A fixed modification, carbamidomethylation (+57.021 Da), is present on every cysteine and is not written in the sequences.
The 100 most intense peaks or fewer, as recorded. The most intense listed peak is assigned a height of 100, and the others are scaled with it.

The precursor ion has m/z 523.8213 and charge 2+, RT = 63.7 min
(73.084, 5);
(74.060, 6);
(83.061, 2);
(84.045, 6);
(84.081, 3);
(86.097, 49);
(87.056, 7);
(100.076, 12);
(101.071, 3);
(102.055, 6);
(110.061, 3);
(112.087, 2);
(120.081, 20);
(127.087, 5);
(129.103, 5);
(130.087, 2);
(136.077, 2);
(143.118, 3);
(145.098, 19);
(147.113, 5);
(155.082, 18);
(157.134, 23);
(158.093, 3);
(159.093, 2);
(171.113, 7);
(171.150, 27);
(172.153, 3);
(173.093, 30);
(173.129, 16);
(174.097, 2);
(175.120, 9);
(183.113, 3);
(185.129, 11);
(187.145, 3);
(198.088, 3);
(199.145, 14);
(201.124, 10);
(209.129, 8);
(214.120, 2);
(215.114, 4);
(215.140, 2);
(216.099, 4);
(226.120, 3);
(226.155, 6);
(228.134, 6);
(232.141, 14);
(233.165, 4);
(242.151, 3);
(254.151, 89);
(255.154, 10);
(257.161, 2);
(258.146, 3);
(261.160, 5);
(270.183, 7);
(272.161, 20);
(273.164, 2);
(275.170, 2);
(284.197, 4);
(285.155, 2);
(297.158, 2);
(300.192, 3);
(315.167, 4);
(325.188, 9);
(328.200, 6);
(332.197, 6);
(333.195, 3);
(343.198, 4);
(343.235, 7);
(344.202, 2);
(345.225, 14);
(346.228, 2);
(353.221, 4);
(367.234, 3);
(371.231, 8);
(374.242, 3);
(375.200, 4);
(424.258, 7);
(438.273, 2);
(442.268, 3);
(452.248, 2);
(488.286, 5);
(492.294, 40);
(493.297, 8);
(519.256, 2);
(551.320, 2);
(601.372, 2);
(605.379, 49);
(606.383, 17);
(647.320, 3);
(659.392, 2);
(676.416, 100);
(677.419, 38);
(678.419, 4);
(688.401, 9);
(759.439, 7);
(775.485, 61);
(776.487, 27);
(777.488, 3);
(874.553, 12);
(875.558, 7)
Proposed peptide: ATVVALFLGR
Conf.: 99%
Modified residues: none; Chemical formula: C49H83N13O12; Precursor error: -0.4 ppm; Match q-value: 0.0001
Marked peaks: 74.06 [immonium T], 86.10 [immonium L/I], 112.09 [immonium R-NH3], 120.08 [immonium F], 143.12 [internal VA-CO], 145.10 [a2], 155.08 [b2-H2O], 157.13 [internal AL-CO], 158.09 [y1-NH3], 171.11 [internal VA], 171.15 [internal VV-CO], 172.15 [internal VV-CO isotope], 173.09 [b2], 173.13 [internal TV-CO], 174.10 [b2 isotope], 175.12 [y1], 183.11 [internal TV-H2O], 185.13 [internal AL], 199.15 [internal VV], 201.12 [internal TV], 215.11 [y2-NH3], 232.14 [y2], 233.17 [internal LF-CO], 254.15 [b3-H2O], 255.15 [b3-H2O isotope], 261.16 [internal LF], 270.18 [internal VVA], 272.16 [b3], 273.16 [b3 isotope], 284.20 [internal VAL], 300.19 [internal TVV], 328.20 [y3-NH3], 332.20 [internal ALF], 343.24 [a4], 345.23 [y3], 346.23 [y3 isotope], 353.22 [b4-H2O], 371.23 [b4], 374.24 [internal LFL], 424.26 [b5-H2O], 442.27 [b5], 492.29 [y4], 493.30 [y4 isotope], 605.38 [y5], 606.38 [y5 isotope], 659.39 [y6-NH3], 676.42 [y6], 677.42 [y6 isotope], 678.42 [y6 2nd isotope], 775.49 [y7], 776.49 [y7 isotope], 777.49 [y7 2nd isotope], 874.55 [y8], 875.56 [y8 isotope]

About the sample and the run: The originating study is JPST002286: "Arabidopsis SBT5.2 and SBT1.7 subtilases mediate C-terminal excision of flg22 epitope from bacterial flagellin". The study sought Arabidopsis apoplastic proteases that cleave bacterial flagellin at the C-terminus of the flg22 epitope. Proteins secreted into submerged culture medium were separated by native two-dimensional electrophoresis, active gel pieces were found with a fluorescence-quenching substrate and identified by in-gel digestion proteomics. Flagellin digests made with medium from wild-type and subtilase mutant plants were compared, and the leaf apoplast proteome was compared with the submerged culture medium proteome. Conditions of this sample: organism: Arabidopsis thaliana; strain: Columbia; material: submerged culture medium; genotype: wild type; medium: B5 liquid medium with 1% sucrose; extract: Lys-C/trypsin digest. Protein cleavage by trypsin. Tandem mass spectra were obtained on Q Exactive by means of HCD fragmentation.